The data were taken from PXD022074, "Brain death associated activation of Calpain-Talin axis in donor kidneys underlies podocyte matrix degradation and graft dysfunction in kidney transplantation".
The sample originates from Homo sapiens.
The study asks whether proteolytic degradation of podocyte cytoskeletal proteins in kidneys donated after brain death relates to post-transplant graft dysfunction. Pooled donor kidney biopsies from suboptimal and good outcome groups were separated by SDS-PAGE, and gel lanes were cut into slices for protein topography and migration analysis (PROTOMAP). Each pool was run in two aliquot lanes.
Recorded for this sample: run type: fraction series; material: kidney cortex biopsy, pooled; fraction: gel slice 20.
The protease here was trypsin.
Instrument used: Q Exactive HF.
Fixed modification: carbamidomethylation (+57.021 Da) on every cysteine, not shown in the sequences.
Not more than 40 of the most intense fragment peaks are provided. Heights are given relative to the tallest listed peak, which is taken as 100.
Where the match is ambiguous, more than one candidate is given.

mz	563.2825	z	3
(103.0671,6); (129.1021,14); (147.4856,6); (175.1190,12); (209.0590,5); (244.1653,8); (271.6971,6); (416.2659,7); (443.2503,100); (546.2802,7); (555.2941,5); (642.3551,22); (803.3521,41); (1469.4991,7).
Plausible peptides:
#1 TESRDVDSRPEIQR | probable
Mods: none
Elemental formula: C67H114N24O27
Theoretical neutral mass: 1686.8285 Da
Precursor error: -1.7 ppm
Explained intensity: 74%
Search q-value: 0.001
Residues the ladder does not order: T1-D7, S8-R9, P10-E11, I12-Q13
Identified fragments: y1+ = 175.1190, y3+ = 416.2659, y5+ = 642.3551, y7++ = 443.2503, b7+ = 803.3521